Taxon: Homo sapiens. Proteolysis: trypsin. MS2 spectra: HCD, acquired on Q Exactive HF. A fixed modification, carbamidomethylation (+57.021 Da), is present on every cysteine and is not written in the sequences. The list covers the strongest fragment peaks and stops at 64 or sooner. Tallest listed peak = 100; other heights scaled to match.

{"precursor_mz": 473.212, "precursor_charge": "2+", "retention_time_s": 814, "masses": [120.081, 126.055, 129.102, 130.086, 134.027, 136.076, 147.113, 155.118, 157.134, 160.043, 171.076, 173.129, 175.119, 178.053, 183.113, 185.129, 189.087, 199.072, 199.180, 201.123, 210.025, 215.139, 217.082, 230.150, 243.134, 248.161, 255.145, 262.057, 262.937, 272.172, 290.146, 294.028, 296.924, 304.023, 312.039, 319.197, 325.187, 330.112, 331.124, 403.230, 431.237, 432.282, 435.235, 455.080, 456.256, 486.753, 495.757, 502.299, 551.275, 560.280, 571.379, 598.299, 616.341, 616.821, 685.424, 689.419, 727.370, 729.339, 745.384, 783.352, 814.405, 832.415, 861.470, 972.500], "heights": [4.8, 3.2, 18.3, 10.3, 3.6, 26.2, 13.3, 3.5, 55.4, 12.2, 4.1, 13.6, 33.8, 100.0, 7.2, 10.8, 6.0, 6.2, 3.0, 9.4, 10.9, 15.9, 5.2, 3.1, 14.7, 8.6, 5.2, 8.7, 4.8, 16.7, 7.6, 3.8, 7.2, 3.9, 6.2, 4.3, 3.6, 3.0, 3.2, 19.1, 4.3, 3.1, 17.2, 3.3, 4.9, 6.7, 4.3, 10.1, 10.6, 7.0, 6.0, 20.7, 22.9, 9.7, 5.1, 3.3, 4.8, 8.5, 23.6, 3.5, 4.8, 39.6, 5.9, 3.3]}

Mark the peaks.
175.119 [y1 +R], 272.172 [y2 +P], 435.235 [y3 +Y], 598.299 [y4 +Y], 729.339 [y5 +M], 217.082 [b2 +ES], 255.145 [y2-NH3], 199.072 [b2-H2O], 330.112 [b3-H2O], 189.087 [a2], 136.076 [Imm-Y]

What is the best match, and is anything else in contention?
ESMYYPR
Chance of being right: 0.99
Alternatives: none
Likely also present: AIIEEGDKEIATK, 3+, precursor 472.93. Ions: 147.113 [y1], 185.129 [b2], 248.161 [y2], 319.197 [y3], 432.282 [y4], 689.419 [y6], 861.470 [y8]